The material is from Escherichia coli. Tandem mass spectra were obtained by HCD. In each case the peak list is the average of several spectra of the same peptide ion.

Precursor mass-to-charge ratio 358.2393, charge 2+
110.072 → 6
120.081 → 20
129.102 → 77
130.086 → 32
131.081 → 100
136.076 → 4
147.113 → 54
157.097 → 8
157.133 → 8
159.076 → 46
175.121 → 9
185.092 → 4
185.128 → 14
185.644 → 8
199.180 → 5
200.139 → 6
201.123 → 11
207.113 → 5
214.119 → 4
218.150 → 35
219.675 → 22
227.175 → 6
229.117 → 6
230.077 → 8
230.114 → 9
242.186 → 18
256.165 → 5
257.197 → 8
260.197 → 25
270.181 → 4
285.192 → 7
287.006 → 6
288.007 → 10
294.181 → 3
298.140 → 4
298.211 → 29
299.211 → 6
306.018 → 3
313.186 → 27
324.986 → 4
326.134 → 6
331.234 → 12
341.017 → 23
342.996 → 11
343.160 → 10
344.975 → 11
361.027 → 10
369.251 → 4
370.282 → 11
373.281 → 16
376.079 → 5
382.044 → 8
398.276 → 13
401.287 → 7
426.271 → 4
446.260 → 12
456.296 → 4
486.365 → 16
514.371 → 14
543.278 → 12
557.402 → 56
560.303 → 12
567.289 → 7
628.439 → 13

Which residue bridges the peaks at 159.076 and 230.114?
Difference 71.038, in line with alanine (A) (residue mass 71.037).

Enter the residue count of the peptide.
Number of residues: 7.

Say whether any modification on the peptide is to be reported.
No modifications to list.

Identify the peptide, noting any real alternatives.
* SAALLLK [0.99]

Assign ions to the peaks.
147.113 y1
260.197 y2
373.281 y3
486.365 y4
557.402 y5
628.439 y6
159.076 b2
230.114 b3
129.102 y1-H2O
130.086 y1-NH3
242.186 y2-H2O
131.081 a2
256.165 int AAL
298.211 int ALL
369.251 int AALL
299.211 int ALL 13C

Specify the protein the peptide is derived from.
Putative xanthine dehydrogenase molybdenum-binding subunit XdhA (xdhA, Q46799), residues 529 to 535.